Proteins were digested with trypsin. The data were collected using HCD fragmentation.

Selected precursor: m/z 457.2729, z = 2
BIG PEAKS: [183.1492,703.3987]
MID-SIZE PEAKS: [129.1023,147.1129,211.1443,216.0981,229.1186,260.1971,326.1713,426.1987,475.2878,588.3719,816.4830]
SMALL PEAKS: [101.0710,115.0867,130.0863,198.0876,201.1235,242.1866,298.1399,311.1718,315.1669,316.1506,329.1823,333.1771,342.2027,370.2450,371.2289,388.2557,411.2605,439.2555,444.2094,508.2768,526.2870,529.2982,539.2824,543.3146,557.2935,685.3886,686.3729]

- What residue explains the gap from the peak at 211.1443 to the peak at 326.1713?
  The spacing comes out at 115.0270. That corresponds to aspartate (D), residue mass 115.0269.

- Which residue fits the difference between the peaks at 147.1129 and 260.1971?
  The gap is 113.0842, which matches leucine or isoleucine (L/I), residue mass 113.0841.

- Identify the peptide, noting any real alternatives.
  PIDLSQLK
Estimated probability: 99%

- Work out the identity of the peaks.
  a2 183.1492
y6 703.3987
y7 816.4830
y5 588.3719
b3 326.1713
y4 475.2878
internal ID 229.1186
y2 260.1971
y1 147.1129
y1-H2O 129.1023
b2 211.1443
internal SQ 216.0981
internal DLSQ 444.2094
internal LS 201.1235
y1-NH3 130.0863
imm Q 101.0710
internal LSQ 329.1823
y3-NH3 371.2289
y3 388.2557
internal DLS 316.1506
b4 439.2555
y3-H2O 370.2450
internal DLS-H2O 298.1399
y6-NH3 686.3729
b5 526.2870
internal IDL 342.2027
internal LSQ-H2O 311.1718
y6-H2O 685.3886
a4 411.2605
b5-H2O 508.2768
internal SQ-H2O 198.0876
y2-H2O 242.1866

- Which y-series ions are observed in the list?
  y1, y2, y3, y4, y5, y6 and y7.